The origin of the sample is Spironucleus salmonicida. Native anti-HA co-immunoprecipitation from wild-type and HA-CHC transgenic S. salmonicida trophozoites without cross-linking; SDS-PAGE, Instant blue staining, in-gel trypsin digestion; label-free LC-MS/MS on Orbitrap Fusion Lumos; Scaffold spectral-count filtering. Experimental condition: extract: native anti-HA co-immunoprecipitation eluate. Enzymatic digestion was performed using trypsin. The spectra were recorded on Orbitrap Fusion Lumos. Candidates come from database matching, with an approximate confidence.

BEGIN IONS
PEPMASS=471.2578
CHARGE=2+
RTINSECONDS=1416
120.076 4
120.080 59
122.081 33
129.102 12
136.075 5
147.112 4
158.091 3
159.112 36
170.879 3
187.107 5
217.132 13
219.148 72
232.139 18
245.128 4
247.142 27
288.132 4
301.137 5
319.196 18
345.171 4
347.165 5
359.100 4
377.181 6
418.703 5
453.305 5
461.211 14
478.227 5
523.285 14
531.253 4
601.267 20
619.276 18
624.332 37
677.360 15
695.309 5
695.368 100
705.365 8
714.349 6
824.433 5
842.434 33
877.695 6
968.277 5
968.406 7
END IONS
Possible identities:
1. VFATGFTAK (firm, 99%)
Mods: none | Monoisotopic mass: 940.5018 Da | Precursor mass error: -0.8 ppm | Matched intensity: 61% | Bond coverage: 6 of 8 | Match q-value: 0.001 | Protein match: Ribosomal protein S3a (SS50377_11119, V6M581) | Protein positions: 136-144 | Species: Spironucleus salmonicida
Labelled peaks: y(1) 147.11; y(3) 319.20; y(5) 523.29; y(6) 624.33; y(7) 695.37; y(8) 842.43; b(2) 247.14; y(1)-H2O 129.10; y(7)-H2O 677.36; y(8)-H2O 824.43; a(2) 219.15; internal-FATG 377.18; imm F 120.08